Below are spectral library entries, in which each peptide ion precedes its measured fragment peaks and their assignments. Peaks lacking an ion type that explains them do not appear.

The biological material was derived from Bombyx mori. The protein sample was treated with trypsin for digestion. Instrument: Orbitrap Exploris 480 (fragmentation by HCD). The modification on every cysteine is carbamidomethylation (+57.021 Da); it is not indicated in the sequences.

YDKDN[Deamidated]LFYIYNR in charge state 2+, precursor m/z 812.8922
175.120/31 y1, 244.131/30 int. DK, 251.104/14 a2, 272.137/9 y2-NH3, 279.099/9 b2, 289.164/11 y2, 359.159/13 int. DKD, 407.195/6 b3,
435.201/9 y3-NH3, 452.228/37 y3, 504.213/11 b4-H2O, 522.223/22 b4, 565.314/32 y4, 637.251/14 b5, 673.847/22 y10++, 722.347/9 y11-H2O++,
728.378/69 y5, 731.361/8 y11++, 750.340/9 b6, 875.448/100 y6, 897.413/8 b7, 988.533/48 y7, 1103.563/59 y8, 1218.591/88 y9,
1346.688/14 y10, 1461.718/7 y11
Estimated probability: 0.99

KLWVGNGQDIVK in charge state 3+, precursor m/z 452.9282
147.114/100 y1, 159.093/27 W immonium, 246.183/35 y2, 428.269/29 b3, 474.296/25 y4, 527.337/18 b4, 659.376/18 y6, 755.426/13 b7
Estimated probability: 0.99